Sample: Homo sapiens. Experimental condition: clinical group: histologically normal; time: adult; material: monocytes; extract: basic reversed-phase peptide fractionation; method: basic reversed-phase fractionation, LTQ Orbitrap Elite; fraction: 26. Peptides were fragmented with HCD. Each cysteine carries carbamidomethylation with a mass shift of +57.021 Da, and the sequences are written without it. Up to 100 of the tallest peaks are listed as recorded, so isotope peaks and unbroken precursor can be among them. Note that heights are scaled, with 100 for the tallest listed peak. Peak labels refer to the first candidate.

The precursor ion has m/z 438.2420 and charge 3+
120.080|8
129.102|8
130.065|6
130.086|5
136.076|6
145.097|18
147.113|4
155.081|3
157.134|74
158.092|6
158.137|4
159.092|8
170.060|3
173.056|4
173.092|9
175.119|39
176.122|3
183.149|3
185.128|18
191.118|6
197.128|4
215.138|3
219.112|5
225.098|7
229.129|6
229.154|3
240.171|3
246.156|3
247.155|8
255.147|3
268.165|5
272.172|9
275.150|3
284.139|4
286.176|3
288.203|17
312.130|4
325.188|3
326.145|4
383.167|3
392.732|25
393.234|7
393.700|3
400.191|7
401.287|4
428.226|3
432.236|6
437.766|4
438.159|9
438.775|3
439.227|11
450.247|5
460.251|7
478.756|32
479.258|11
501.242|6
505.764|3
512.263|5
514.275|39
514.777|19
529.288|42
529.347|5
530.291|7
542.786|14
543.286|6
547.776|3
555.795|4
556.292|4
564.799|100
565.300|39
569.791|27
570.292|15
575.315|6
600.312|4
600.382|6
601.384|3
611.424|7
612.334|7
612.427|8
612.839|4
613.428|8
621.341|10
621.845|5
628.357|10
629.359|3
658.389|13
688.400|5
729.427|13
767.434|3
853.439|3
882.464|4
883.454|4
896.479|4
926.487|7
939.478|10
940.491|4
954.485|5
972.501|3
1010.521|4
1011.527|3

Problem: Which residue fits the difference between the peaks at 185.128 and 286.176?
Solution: The match is threonine (T): gap 101.048, residue mass 101.048.

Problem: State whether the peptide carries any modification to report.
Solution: None.

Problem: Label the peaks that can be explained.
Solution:
y1: 175.12
y2: 246.16
y3: 432.24
y4: 529.29
y5: 628.36
y6²⁺: 392.73
y7²⁺: 450.25
y8²⁺: 478.76
y9²⁺: 514.28
y10²⁺: 564.80
y11²⁺: 621.34
b2: 185.13
b3: 286.18
y1-NH3: 158.09
y2-NH3: 229.13
y4-NH3: 512.26
y6-NH3: 767.43
y7-NH3: 882.46
y8-NH3: 939.48
y9-NH3: 1010.52
y9-NH3²⁺: 505.76
y10-H2O²⁺: 555.80
y11-H2O²⁺: 612.33
b3-H2O: 268.17
a2: 157.13
int. TA-CO: 145.10
int. TA-H2O: 155.08
int. GD: 173.06
int. TA: 173.09
int. VP: 197.13
int. LT: 215.14
int. PW: 284.14
int. AGDR: 400.19
int. GDRV: 428.23
Imm-W: 159.09
a2+i: 158.14
y1+i: 176.12
y6²⁺+i: 393.23
y8²⁺+i: 479.26
y9²⁺+i: 514.78
y4+i: 530.29
y10-H2O²⁺+i: 556.29
y10²⁺+i: 565.30
y11-H2O²⁺+i: 612.84
y11²⁺+i: 621.85
y5+i: 629.36
y9-NH3+i: 1011.53

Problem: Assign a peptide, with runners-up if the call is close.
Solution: ALTAGDRVPWAR [very strong]

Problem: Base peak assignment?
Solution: What appears at m/z 564.799 is y10²⁺, namely the last 10 residues (TAGDRVPWAR), charge 2+.

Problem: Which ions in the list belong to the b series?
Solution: b2 and b3.

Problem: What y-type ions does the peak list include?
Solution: y1, y2, y3, y4, y5, y6, y7, y8, y9, y10 and y11.